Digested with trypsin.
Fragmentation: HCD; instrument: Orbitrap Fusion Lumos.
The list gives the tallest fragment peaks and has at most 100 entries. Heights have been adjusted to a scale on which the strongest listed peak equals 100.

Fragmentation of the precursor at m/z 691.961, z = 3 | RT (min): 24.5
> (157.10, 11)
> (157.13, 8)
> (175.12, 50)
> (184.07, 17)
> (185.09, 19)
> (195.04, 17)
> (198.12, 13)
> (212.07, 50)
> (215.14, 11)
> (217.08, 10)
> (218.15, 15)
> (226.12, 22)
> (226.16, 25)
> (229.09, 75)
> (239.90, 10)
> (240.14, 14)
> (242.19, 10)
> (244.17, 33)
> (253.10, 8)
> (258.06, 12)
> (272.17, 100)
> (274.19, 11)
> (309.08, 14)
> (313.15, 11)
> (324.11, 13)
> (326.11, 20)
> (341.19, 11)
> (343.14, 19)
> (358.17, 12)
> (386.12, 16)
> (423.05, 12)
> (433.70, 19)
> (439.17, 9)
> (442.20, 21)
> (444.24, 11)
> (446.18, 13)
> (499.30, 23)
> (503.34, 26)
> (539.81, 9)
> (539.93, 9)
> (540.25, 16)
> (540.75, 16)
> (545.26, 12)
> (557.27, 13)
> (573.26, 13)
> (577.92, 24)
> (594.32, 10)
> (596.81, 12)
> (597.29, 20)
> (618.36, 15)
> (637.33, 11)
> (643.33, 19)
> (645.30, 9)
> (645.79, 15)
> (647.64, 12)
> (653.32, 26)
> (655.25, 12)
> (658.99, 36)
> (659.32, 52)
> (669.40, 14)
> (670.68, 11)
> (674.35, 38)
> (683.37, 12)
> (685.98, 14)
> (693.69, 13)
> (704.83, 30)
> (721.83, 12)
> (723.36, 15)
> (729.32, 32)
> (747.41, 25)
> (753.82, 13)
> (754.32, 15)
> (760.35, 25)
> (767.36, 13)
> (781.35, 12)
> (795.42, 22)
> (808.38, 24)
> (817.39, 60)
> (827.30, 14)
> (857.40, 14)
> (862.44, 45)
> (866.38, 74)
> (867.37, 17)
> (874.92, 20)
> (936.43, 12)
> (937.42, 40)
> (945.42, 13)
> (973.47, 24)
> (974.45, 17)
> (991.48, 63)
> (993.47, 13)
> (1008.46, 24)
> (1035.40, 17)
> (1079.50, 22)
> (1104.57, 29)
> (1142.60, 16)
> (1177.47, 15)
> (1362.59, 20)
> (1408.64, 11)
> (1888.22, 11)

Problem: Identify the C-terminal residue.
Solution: Arginine, R.

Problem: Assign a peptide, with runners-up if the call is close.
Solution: NNNPQSELAAAHGDSES(ph)PR - very high

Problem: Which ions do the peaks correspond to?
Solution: y2 at 272.17, b2 at 229.09, y16++ at 866.38, y16-H3PO4++ at 817.39, b2-NH3 at 212.07, y1 at 175.12, y9-H3PO4 at 937.42, y7-H3PO4 at 729.32, y14-H3PO4++ at 704.83, y10-H3PO4 at 1008.46, y16+++ at 577.92, y11-H3PO4 at 1079.50, internal PQSE at 442.20, b3-NH3 at 326.11, b3 at 343.14, y8-H3PO4++ at 433.70, y9 at 1035.40, y11-H3PO4++ isotope at 540.75, y11-H3PO4++ at 540.25, y14++ isotope at 754.32, y12++ at 645.79, y11 at 1177.47, y7 at 827.30, y14++ at 753.82, y5-H3PO4 at 557.27, y5 at 655.25, y3-H3PO4 at 341.19, internal PQS at 313.15, y14-H3PO4 at 1408.64, y3 at 439.17